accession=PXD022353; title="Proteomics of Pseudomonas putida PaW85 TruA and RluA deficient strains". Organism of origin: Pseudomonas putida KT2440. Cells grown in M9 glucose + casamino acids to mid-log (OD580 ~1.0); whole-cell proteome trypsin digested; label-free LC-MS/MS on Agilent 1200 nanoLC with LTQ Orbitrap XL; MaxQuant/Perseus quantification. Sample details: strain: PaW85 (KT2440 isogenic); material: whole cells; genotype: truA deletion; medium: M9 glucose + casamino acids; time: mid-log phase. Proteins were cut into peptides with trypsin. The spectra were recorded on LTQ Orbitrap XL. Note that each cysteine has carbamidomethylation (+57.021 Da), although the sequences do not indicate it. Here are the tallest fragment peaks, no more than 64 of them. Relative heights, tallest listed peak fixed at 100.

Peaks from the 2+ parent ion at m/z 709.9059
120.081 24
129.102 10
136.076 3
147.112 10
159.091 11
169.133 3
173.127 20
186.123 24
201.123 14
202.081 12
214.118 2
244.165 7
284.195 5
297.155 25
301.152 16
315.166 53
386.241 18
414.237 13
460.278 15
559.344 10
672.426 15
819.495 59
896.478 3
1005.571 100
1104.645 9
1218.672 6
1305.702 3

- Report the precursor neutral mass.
  It comes to 1417.797 Da, via (m/z − 1.00728) × 2.

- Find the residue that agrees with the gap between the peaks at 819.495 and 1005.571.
  The step is 186.076; tryptophan (W) has residue mass 186.079 and matches it.

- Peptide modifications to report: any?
  Modifications to report: none.

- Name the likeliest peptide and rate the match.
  {"ISNVWFLVEALK": "95%"}

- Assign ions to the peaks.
  147.112 y_1; 460.278 y_4; 559.344 y_5; 672.426 y_6; 819.495 y_7; 1005.571 y_8; 1104.645 y_9; 1218.672 y_10; 1305.702 y_11; 201.123 b_2; 315.166 b_3; 414.237 b_4; 129.102 y_1-H2O; 297.155 b_3-H2O; 173.127 a_2; 386.241 a_4; 186.123 int. NV-CO; 202.081 int. SN; 214.118 int. NV; 301.152 int. SNV; 120.081 immonium F; 159.091 immonium W

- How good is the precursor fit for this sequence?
  The expected m/z is 709.9057, making the error +0.2 ppm.

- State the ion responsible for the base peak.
  The peak at m/z 1005.571 belongs to y_8, i.e. the last 8 residues (WFLVEALK), charge 1+.

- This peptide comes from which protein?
  ATP-dependent DNA helicase Rep (rep, Q88CB7), residues 503 to 514.